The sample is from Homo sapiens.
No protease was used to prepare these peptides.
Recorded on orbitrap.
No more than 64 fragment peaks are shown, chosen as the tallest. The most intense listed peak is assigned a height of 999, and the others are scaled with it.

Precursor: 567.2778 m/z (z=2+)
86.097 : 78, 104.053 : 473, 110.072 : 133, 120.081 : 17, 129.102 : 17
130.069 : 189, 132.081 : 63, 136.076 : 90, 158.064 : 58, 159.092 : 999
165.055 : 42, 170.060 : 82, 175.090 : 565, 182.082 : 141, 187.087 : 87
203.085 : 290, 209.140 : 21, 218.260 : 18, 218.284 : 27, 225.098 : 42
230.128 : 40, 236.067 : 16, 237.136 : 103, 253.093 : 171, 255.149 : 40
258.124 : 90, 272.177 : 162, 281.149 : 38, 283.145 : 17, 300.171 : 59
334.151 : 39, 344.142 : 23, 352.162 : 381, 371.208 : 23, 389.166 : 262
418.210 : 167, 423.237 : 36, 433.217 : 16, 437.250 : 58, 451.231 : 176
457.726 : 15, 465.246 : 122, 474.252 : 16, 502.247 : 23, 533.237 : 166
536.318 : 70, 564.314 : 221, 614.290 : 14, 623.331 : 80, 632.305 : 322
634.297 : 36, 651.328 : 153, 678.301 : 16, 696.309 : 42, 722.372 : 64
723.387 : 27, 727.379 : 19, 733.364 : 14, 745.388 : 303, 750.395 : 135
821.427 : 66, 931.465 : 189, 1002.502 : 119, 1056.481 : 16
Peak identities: 86.097 -> imm(L/I); 104.053 -> imm(M); 110.072 -> imm(H); 136.076 -> imm(Y); 159.092 -> imm(W); 175.090 -> a2; 182.082 -> y1; 203.085 -> b2; 209.140 -> internal HV-CO; 225.098 -> internal DH-CO; 230.128 -> internal AW-CO; 237.136 -> internal HV; 253.093 -> internal DH; 258.124 -> internal AW; 272.177 -> internal WL-CO; 281.149 -> y2; 300.171 -> internal WL; 352.162 -> internal VDH; 371.208 -> internal AWL; 389.166 -> b3; 418.210 -> y3; 451.231 -> internal VDHV; 465.246 -> internal LVDH; 474.252 -> a4; 502.247 -> b4; 533.237 -> y4; 614.290 -> y5-H2O; 632.305 -> y5; 727.379 -> y6-H2O; 745.388 -> y6; 931.465 -> y7; 1002.502 -> y8
What it could be:
1. MAWLVDHVY	very strong, 99%
Modified residues: none
Chemical formula: C54H76N12O13S
Mass error: +3.1 ppm
Intensity explained: 76%
Bonds covered: 8 of 8
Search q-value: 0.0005
Observed mass: 1132.541 Da
Order taken from the database: none